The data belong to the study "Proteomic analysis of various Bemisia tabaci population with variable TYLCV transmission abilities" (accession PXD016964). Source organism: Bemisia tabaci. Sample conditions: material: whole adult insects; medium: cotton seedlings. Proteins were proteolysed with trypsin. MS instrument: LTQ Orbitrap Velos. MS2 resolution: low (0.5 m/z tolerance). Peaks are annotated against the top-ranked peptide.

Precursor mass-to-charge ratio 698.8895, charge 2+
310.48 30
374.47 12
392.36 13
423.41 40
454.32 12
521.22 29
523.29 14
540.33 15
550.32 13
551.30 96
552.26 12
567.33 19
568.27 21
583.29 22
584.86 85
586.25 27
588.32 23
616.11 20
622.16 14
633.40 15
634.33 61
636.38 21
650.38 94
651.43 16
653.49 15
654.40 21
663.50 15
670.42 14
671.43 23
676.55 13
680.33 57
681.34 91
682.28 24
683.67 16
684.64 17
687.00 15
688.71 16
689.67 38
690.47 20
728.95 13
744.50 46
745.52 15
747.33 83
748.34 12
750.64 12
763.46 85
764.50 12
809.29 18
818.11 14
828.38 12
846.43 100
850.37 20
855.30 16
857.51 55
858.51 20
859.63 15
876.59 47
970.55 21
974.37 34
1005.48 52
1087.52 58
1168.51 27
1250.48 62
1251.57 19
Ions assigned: 423.41 (y(3) +LYK), 551.30 (y(4) +Q), 650.38 (y(5) +V), 763.46 (y(6) +L), 876.59 (y(7) +L), 1005.48 (y(8) +E), 1168.51 (y(9) +Y), 584.86 (y(9)²⁺), 392.36 (b(3) +DLY), 521.22 (b(4) +E), 634.33 (b(5) +L), 747.33 (b(6) +L), 846.43 (b(7) +V), 974.37 (b(8) +Q), 1087.52 (b(9) +L), 1250.48 (b(10) +Y), 828.38 (b(7)-H2O), 689.67 (p-H2O²⁺), 552.26 (y(4)+i), 651.43 (y(5)+i), 748.34 (b(6)+i), 764.50 (y(6)+i), 1251.57 (b(10)+i)
Proposed sequence: DLYELLVQLYK, probability 99%
PTMs: none | Formula: C67H105N13O19 | Theoretical neutral mass: 1395.7650 Da | Precursor error: -0.4 ppm | Share of listed intensity explained: 55% | Cleavages seen: 9 of 10 | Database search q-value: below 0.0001 | Observed mass: 1395.764 Da